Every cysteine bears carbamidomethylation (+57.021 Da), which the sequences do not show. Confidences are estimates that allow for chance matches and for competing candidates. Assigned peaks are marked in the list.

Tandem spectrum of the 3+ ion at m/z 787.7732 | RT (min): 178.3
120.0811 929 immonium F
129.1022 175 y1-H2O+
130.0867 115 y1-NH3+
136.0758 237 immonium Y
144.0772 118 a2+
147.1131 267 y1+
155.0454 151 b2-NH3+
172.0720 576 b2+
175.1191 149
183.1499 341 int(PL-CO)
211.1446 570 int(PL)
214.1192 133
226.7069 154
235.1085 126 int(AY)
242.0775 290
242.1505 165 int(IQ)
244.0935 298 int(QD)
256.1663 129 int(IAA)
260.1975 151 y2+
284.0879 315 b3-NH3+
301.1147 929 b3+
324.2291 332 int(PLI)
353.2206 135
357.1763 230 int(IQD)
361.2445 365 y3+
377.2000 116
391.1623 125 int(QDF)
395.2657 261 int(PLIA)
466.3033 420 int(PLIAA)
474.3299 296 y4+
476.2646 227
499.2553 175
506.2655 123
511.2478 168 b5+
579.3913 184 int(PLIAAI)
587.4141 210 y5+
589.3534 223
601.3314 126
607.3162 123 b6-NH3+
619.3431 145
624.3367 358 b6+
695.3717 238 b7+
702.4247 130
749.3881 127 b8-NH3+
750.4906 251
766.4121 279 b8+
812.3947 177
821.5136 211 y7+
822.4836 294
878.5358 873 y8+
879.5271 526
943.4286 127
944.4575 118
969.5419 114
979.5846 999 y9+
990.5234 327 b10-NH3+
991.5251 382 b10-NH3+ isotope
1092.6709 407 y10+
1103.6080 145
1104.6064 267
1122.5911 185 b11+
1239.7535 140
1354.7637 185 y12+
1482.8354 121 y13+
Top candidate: NGEPLIAAIQDFLTGAYLLTLK, probability 0.99
Modified residues: none; Elemental formula: C110H177N25O32; Calculated monoisotopic mass: 2360.2991 Da; Mass error: -0.6 ppm; Intensity explained: 75%; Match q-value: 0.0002; Protein: DNA-directed RNA polymerase III subunit RPC1 (POLR3A, O14802); Protein's organism: Homo sapiens; Neutral mass: 2360.298 Da
Another precursor seems to contribute: CPALLQEMVNVICQLIVMAR/3 at m/z 786.74, with y1+ (175.12), y3+ (377.20), y4+ (476.26), y5+ (589.35), b7+ (812.39), y9+ (1103.61)

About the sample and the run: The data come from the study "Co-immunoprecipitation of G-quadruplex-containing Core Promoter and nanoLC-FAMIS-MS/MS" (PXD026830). Source organism: Homo sapiens. The study asks how G-quadruplex structures in core promoter DNA influence transcription by identifying nuclear proteins that bind a biotin-labeled G4-forming core promoter DNA. Pull-downs with HEK293T nuclear extract were done with or without the G4-stabilizing ligand TMPyP4 (20 µM). Sample conditions: strain: HEK293T; material: nuclear extract; extract: pull-down with biotinylated G4-containing core promoter DNA; treatment: TMPyP4; dose: 20 µM. The proteins were cleaved with trypsin. How were the spectra acquired? On Orbitrap Exploris 480, using HCD.